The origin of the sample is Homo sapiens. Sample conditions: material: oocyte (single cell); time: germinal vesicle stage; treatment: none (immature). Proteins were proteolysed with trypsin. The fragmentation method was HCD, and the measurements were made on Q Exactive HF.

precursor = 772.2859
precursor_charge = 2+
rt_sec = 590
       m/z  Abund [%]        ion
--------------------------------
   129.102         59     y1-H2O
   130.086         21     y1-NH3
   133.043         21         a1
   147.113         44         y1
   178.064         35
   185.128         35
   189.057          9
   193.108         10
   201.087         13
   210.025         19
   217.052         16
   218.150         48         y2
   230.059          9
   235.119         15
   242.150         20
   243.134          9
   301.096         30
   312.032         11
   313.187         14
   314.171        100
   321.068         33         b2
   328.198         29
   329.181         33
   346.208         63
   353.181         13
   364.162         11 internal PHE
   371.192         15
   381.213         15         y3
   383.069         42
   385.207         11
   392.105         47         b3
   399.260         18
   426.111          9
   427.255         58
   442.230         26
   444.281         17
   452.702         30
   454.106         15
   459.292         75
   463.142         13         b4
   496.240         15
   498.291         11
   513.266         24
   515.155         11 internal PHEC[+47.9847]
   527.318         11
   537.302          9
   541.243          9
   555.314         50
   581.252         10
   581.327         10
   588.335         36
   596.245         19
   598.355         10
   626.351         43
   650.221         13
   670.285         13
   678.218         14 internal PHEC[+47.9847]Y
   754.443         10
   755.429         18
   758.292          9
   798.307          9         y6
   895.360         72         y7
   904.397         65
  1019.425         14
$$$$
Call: C[+57.0215]C[+57.0215]AAADPHEC[+47.9847]YAK
Confidence in the match: 85%
Alternative assignments: none in contention
Modified residues: carbamidomethylation on C1, carbamidomethylation on C2 and trioxidation on C10
Formula: C60H90N18O24S3
Monoisotopic mass: 1542.5537 Da
Precursor error: +2.3 ppm
Matched intensity: 26%
Bond coverage: 8 of 12
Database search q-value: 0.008
Protein: Albumin (ALB, P02768)
Residues: 384-396
Protein's organism: Homo sapiens
Residues the ladder does not order: A5-D6, H8-C10